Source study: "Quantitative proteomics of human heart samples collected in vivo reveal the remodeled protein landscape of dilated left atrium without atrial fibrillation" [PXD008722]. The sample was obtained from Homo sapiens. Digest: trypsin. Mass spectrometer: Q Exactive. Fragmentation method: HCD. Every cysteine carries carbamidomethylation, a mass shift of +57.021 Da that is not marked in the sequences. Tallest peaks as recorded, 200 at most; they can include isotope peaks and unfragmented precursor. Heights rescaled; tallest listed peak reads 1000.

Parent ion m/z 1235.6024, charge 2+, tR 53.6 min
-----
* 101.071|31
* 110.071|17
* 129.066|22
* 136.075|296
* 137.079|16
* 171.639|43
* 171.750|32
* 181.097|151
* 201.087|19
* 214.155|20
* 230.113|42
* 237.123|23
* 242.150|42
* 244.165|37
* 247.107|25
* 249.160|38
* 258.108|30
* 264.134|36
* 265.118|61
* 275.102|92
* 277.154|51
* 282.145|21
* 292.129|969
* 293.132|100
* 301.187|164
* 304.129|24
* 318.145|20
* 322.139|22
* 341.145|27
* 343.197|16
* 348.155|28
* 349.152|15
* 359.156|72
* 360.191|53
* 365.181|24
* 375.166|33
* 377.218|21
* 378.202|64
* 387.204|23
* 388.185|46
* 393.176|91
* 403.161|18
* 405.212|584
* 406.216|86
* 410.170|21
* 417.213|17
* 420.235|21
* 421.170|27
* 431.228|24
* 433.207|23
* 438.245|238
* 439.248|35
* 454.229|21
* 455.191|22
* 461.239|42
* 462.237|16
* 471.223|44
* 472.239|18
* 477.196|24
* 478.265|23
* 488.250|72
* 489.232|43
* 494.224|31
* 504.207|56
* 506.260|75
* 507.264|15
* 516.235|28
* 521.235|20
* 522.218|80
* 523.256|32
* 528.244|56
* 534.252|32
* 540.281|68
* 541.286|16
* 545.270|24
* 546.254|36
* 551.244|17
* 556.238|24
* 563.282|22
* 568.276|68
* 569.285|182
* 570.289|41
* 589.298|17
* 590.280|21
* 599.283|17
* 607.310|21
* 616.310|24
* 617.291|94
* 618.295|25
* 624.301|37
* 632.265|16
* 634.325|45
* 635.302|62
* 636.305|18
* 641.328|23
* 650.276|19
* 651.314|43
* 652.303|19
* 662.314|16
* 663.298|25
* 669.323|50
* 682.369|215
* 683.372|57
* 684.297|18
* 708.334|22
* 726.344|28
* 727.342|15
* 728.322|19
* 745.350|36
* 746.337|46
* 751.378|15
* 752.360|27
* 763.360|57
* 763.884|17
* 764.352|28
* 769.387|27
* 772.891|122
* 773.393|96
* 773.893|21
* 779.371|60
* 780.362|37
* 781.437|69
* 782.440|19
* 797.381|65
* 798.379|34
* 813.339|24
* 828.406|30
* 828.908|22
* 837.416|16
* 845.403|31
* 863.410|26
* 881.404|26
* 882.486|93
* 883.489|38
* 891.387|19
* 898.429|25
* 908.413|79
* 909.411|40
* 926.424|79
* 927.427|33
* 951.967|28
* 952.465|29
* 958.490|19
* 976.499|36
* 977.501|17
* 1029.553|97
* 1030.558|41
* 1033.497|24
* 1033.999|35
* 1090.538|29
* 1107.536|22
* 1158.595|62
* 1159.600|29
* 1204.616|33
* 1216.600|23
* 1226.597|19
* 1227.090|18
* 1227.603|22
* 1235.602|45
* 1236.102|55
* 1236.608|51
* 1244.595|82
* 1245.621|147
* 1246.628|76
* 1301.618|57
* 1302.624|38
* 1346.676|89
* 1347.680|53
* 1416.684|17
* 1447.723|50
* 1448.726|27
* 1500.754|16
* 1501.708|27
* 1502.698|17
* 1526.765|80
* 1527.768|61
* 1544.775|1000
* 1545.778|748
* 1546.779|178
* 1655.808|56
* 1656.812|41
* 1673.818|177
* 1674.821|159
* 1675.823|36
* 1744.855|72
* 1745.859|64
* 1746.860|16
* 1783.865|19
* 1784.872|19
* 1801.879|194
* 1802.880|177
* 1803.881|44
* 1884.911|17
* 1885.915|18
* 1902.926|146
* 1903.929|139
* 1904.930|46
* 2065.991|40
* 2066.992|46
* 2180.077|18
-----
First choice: YQLYTGAEPTTSEFTVLMHGPK 99%
Modified residues: none; Precursor error: +0.7 ppm; Intensity explained: 79%; Cleavages seen: 19 of 21; From protein: Sarcalumenin (SRL, Q86TD4); Position in protein: 121-142; Taxon: Homo sapiens; Precursor neutral mass: 2469.190 Da; Order not fixed by the main ion series: Y1-Q2, P21-K22
Fragment ions: y2 at 244.165 | y3 at 301.187 | y4 at 438.245 | y5 at 569.285 | y6 at 682.369 | y7 at 781.437 | y8 at 882.486 | y9 at 1029.553 | y10 at 1158.595 | y11 at 1245.621 | y12 at 1346.676 | y13 at 1447.723 | y14 at 1544.775 | y14²⁺ at 772.891 | y15 at 1673.818 | y15²⁺ at 837.416 | y16 at 1744.855 | y17 at 1801.879 | y18 at 1902.926 | y18²⁺ at 951.967 | y19 at 2065.991 | y19²⁺ at 1033.497 | b2 at 292.129 | b3 at 405.212 | b4 at 568.276 | b5 at 669.323 | b6 at 726.344 | b7 at 797.381 | b8 at 926.424 | y4-H2O at 420.235 | y14-H2O at 1526.765 | y14-H2O²⁺ at 763.884 | y15-H2O at 1655.808 | y15-H2O²⁺ at 828.406 | y17-H2O at 1783.865 | b2-NH3 at 275.102 | b3-H2O at 387.204 | b3-NH3 at 388.185 | b4-NH3 at 551.244 | b5-H2O at 651.314 | b5-NH3 at 652.303 | b6-H2O at 708.334 | b7-H2O at 779.371 | b7-NH3 at 780.362 | b8-H2O at 908.413 | a2 at 264.134 | a3 at 377.218 | a4 at 540.281 | a5 at 641.328 | a7 at 769.387 | a8 at 898.429 | precursor-H2O²⁺ at 1226.597 | precursor²⁺ at 1235.602 | internal GA at 129.066 | internal AE at 201.087 | internal QL-CO at 214.155 | internal TGA at 230.113 | internal YT-CO at 237.123 | internal QL at 242.150 | internal YT-H2O at 247.107 | internal LY-CO at 249.160 | internal GAE at 258.108 | internal YT at 265.118 | internal LY at 277.154 | internal YTG-H2O at 304.129 | internal YTG at 322.139 | internal TGAE at 359.156 | internal LYT-H2O at 360.191 | internal LYT at 378.202 | internal YTGA at 393.176 | internal QLYT at 506.260 | internal PTTSEF at 663.298 | Q immonium at 101.071 | H immonium at 110.071 | Y immonium at 136.075 | Y immonium+i at 137.079 | b2+i at 293.132 | b3+i at 406.216 | y4+i at 439.248 | internal QLYT+i at 507.264 | a4+i at 541.286 | y5+i at 570.289 | y6+i at 683.372 | b6+i at 727.342 | y14²⁺+i at 773.393 | y14²⁺+2i at 773.893 | y7+i at 782.440 | b7+i at 798.379 | y15-H2O²⁺+i at 828.908 | y8+i at 883.489 | b8-H2O+i at 909.411 | b8+i at 927.427 | y18²⁺+i at 952.465 | y9+i at 1030.558 | y19²⁺+i at 1033.999 | y10+i at 1159.600 | precursor-H2O²⁺+i at 1227.090 | precursor²⁺+i at 1236.102 | precursor²⁺+2i at 1236.608 | y11+i at 1246.628 | y12+i at 1347.680 | y13+i at 1448.726 | y14-H2O+i at 1527.768 | y14+i at 1545.778 | y14+2i at 1546.779 | y15-H2O+i at 1656.812 | y15+i at 1674.821 | y15+2i at 1675.823 | y16+i at 1745.859 | y16+2i at 1746.860 | y17-H2O+i at 1784.872 | y17+i at 1802.880 | y17+2i at 1803.881 | y18+i at 1903.929 | y18+2i at 1904.930 | y19+i at 2066.992